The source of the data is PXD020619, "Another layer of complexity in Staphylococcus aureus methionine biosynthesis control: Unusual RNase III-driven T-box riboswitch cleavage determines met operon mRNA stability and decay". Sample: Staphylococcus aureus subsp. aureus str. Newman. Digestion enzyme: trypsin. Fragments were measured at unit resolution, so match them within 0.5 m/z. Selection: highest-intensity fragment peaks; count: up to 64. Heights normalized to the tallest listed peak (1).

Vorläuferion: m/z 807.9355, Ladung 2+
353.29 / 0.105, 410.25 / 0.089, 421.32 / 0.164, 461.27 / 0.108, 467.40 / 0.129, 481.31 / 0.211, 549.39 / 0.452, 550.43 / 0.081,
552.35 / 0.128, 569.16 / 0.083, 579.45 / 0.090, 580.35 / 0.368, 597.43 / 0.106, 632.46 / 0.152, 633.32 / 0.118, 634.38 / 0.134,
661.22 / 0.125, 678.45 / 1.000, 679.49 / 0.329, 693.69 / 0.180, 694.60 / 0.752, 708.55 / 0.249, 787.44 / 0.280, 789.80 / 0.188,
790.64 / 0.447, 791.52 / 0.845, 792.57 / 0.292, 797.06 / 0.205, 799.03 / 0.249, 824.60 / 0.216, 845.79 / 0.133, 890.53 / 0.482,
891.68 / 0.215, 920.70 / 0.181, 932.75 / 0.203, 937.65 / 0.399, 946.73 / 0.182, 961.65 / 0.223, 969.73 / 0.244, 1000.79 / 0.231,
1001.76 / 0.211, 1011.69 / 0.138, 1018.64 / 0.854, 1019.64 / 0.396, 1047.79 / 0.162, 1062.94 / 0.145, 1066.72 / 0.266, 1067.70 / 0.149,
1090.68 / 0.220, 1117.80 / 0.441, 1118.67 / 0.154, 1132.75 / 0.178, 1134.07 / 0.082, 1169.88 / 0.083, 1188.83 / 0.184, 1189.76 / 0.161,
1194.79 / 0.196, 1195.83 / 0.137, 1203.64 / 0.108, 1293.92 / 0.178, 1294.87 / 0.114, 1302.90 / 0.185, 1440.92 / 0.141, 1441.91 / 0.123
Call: GAALNAVQVLEQVM(+15.99)R
Probability: 99%
Lower-ranked matches: none close
Formula: C68H119N21O22S
Calculated monoisotopic mass: 1613.8559 Da
Explained intensity: 61%
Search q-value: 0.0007
Taxon: Staphylococcus aureus
Neutral mass: 1613.856 Da
Fragment matches:
353.29 / 0.105 [unassigned], 410.25 / 0.089 [b5-NH3+], 421.32 / 0.164 [y3+], 461.27 / 0.108 [unassigned], 467.40 / 0.129 [unassigned], 481.31 / 0.211 [b6-NH3+], 549.39 / 0.452 [y4+], 550.43 / 0.081 [y4+ iso1],
552.35 / 0.128 [unassigned], 569.16 / 0.083 [unassigned], 579.45 / 0.090 [b7-H2O+], 580.35 / 0.368 [unassigned], 597.43 / 0.106 [b7+], 632.46 / 0.152 [unassigned], 633.32 / 0.118 [unassigned], 634.38 / 0.134 [unassigned],
661.22 / 0.125 [unassigned], 678.45 / 1.000 [y5+], 679.49 / 0.329 [y5+ iso1], 693.69 / 0.180 [unassigned], 694.60 / 0.752 [unassigned], 708.55 / 0.249 [y12++ or b8-NH3+], 787.44 / 0.280 [unassigned], 789.80 / 0.188 [unassigned],
790.64 / 0.447 [unassigned], 791.52 / 0.845 [y6+], 792.57 / 0.292 [y6+ iso1], 797.06 / 0.205 [unassigned], 799.03 / 0.249 [precursor-H2O++], 824.60 / 0.216 [b9+], 845.79 / 0.133 [unassigned], 890.53 / 0.482 [y7+],
891.68 / 0.215 [y7+ iso1], 920.70 / 0.181 [b10-NH3+], 932.75 / 0.203 [unassigned], 937.65 / 0.399 [b10+], 946.73 / 0.182 [unassigned], 961.65 / 0.223 [unassigned], 969.73 / 0.244 [unassigned], 1000.79 / 0.231 [unassigned],
1001.76 / 0.211 [unassigned], 1011.69 / 0.138 [unassigned], 1018.64 / 0.854 [y8+], 1019.64 / 0.396 [y8+ iso1], 1047.79 / 0.162 [unassigned], 1062.94 / 0.145 [unassigned], 1066.72 / 0.266 [b11+], 1067.70 / 0.149 [b11+ iso1],
1090.68 / 0.220 [unassigned], 1117.80 / 0.441 [y9+], 1118.67 / 0.154 [y9+ iso1], 1132.75 / 0.178 [unassigned], 1134.07 / 0.082 [unassigned], 1169.88 / 0.083 [unassigned], 1188.83 / 0.184 [y10+], 1189.76 / 0.161 [y10+ iso1],
1194.79 / 0.196 [b12+], 1195.83 / 0.137 [b12+ iso1], 1203.64 / 0.108 [unassigned], 1293.92 / 0.178 [b13+], 1294.87 / 0.114 [b13+ iso1], 1302.90 / 0.185 [y11+], 1440.92 / 0.141 [b14+], 1441.91 / 0.123 [b14+ iso1]